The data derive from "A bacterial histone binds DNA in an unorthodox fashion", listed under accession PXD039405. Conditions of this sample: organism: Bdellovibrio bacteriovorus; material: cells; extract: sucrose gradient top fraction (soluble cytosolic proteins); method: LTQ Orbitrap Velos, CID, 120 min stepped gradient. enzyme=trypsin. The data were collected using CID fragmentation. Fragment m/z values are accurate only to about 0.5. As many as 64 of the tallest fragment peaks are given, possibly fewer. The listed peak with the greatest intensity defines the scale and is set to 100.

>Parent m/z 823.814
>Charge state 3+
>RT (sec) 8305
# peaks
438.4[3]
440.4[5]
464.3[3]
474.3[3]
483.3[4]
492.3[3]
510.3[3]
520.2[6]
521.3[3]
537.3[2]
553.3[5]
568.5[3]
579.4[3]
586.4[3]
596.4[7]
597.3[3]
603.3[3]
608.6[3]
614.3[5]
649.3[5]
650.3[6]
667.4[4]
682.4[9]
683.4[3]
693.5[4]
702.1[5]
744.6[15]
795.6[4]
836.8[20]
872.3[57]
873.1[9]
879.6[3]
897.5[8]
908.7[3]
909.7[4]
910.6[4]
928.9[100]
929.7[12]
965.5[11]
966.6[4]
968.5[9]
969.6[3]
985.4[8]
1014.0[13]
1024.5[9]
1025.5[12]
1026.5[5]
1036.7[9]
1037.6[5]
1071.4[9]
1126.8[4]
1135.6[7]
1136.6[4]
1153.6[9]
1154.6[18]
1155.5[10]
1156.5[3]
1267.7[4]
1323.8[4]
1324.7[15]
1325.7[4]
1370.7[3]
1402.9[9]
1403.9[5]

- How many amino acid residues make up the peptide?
  24 residues long.

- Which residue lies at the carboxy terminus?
  R = arginine.

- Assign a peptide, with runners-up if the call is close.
  LSQDGILAVAVPGLVAGLLEIHQR
Confidence: 0.99

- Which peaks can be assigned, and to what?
  440.4 -> y3 +HQR; 553.3 -> y4 +I; 682.4 -> y5 +E; 795.6 -> y6 +L; 908.7 -> y7 +L; 965.5 -> y8 +G; 1036.7 -> y9 +A; 1135.6 -> y10 +V; 568.5 -> y10^2+; 1402.9 -> y13 +PGL; 702.1 -> y13^2+; 836.8 -> y16^2+ +VAV; 872.3 -> y17^2+ +A; 928.9 -> y18^2+ +L; 985.4 -> y19^2+ +I; 1014.0 -> y20^2+ +G; 1071.4 -> y21^2+ +D; 614.3 -> b6; 897.5 -> b9 +LAV; 968.5 -> b10 +A; 596.4 -> b6-18; 879.6 -> b9-18; 586.4 -> a6; 683.4 -> y5 iso1; 966.6 -> y8 iso1; 969.6 -> b10 iso1; 1037.6 -> y9 iso1; 1136.6 -> y10 iso1; 1403.9 -> y13 iso1